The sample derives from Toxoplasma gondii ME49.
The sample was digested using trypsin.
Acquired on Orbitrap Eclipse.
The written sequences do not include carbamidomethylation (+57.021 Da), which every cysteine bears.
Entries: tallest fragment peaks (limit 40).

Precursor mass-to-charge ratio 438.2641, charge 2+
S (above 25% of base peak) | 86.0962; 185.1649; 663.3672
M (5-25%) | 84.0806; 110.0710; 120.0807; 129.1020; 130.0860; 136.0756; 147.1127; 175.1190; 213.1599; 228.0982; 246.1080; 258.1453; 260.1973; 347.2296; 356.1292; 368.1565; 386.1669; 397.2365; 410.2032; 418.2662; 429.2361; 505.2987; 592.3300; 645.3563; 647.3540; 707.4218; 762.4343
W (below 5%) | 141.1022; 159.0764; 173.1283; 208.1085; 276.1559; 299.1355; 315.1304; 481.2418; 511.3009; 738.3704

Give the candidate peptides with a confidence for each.
1. LVASSASLK, probability 99%

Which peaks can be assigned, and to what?
147.11 = y1, 260.20 = y2, 347.23 = y3, 418.27 = y4, 505.30 = y5, 592.33 = y6, 663.37 = y7, 762.43 = y8, 213.16 = b2, 129.10 = y1-H2O, 130.09 = y1-NH3, 645.36 = y7-H2O, 185.16 = a2, 159.08 = int AS, 228.10 = int ASS-H2O, 246.11 = int ASS, 258.15 = int VAS, 84.08 = imm. K-NH3, 86.10 = imm. L/I

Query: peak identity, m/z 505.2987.
Peak m/z 505.2987 -> y5: the last 5 residues (SASLK), charge 1+.

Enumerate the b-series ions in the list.
b2.

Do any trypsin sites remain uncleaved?
None were missed.

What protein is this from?
ARID/BRIGHT DNA binding domain-containing protein (TGME49_246170, S8ERL9), residues 1078 to 1086.